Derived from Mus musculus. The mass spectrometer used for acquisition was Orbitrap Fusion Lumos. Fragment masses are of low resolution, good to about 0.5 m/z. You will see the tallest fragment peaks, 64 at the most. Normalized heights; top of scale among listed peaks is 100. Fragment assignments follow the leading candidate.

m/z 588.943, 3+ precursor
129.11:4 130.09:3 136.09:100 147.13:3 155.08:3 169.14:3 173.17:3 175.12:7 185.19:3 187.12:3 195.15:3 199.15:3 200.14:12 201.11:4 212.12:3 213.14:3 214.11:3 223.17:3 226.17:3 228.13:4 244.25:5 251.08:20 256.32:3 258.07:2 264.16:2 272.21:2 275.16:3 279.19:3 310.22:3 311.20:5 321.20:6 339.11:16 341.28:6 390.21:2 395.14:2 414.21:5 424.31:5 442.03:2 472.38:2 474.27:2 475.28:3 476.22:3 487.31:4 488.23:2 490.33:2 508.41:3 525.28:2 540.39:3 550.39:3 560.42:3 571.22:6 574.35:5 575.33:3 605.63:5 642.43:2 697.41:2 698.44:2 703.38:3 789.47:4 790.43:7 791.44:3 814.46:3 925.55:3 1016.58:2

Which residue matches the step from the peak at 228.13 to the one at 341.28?
Observed difference: 113.15. Matching residue: leucine or isoleucine (L/I). Residue mass: 113.08.

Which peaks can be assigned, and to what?
175.12 y1, 390.21 y3, 487.31 y4, 574.35 y5, 790.43 y7, 1016.58 y9, 228.13 b2, 341.28 b3, 200.14 a2, 791.44 y7 isotope

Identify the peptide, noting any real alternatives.
NILVQT[+79.9663]PESESPQSR (confident, 99%)

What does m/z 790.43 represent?
m/z: 790.43 | Ion: y7 | Description: the last 7 residues (SESPQSR), charge 1+

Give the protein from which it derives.
E3 ubiquitin-protein ligase TRIM9 (Trim9, Q8C7M3), residues 36 to 50.

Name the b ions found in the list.
b2 and b3.